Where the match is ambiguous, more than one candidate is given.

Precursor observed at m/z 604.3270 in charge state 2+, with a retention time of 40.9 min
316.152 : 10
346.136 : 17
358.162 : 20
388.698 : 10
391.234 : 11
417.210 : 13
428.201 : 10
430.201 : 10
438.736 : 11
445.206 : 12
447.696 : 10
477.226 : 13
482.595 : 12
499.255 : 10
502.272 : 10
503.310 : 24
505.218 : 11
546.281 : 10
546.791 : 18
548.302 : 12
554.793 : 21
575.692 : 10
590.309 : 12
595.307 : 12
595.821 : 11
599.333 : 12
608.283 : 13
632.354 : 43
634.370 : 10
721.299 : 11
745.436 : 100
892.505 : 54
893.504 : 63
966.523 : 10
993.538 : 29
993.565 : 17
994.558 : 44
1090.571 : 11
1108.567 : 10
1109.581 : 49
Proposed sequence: VDTFLEDIKK
Match probability: 99%
Formula: C55H90N12O18
Mass error: -8.4 ppm
Intensity explained: 42%
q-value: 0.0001
Neutral mass: 1206.639 Da
Order not fixed by the main ion series: D7-K10
Labelled peaks: b3 at 316.152, b4-H2O at 445.206, internal DTFL at 477.226, y4 at 503.310, y9-NH3++ at 546.281, y9++ at 554.793, p-NH3++ at 595.821, y5 at 632.354, y6 at 745.436, y7 at 892.505, y8 at 993.565, y9-H2O at 1090.571, y9 at 1108.567

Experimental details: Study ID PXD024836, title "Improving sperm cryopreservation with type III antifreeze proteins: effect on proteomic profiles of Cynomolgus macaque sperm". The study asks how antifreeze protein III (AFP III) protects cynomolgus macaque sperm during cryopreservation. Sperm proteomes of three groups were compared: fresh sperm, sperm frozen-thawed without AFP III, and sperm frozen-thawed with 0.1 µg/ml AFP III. Sample details: organism: Macaca fascicularis; material: sperm. Digested with trypsin. Mass spectrometer used: timsTOF Pro.